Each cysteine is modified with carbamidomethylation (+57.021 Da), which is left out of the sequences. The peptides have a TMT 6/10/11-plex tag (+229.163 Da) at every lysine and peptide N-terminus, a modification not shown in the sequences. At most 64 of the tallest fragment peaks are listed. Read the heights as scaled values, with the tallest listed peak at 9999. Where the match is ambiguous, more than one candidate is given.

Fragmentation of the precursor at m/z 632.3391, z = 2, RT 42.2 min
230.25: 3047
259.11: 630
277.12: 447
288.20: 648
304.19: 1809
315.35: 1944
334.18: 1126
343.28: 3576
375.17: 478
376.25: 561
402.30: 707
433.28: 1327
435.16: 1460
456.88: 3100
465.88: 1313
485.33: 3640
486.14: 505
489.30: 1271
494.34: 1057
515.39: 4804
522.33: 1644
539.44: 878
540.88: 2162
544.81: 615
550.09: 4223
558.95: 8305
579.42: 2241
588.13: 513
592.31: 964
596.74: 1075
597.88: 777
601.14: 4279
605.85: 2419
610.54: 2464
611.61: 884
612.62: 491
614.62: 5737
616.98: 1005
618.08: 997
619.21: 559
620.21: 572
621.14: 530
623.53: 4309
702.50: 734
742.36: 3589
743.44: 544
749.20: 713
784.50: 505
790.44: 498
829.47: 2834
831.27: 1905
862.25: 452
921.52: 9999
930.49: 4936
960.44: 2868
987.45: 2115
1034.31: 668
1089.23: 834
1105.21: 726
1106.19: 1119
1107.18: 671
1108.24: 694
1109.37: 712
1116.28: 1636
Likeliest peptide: TALINSTGEE - 0.90
Modified residues: only the fixed ones; Theoretical neutral mass: 1262.6557 Da; Precursor error: +6.3 ppm; Bonds covered: 6 of 9; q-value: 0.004; Taxon: Homo sapiens; Observed mass: 1262.664 Da; Termini: one end was not made by the enzyme; Order not shown by the fragments: T1-A2, I4-N5
Assigned peaks:
259.11: y2-18
277.12: y2
334.18: y3
402.30: b2
435.16: y4
515.39: b3
522.33: y5
610.54: b4-18
611.61: b4-18+i
623.53: p-18^2
742.36: b5
743.44: b5+i
749.20: y7
829.47: b6
862.25: y8
930.49: b7
987.45: b8

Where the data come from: Organism(s): Homo sapiens. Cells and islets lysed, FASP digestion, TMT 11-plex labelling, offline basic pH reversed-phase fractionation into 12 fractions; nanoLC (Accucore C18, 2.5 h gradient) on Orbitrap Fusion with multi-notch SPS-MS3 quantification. Sample details: run type: fraction series; material: hiPSC-derived pancreatic endocrine cells and adult pancreatic islets (mixed in TMT pool); extract: basic pH reversed-phase peptide fraction. The protease here was trypsin. Run on Orbitrap Fusion, fragmented with CID. Fragment masses are of low resolution, good to about 0.5 m/z.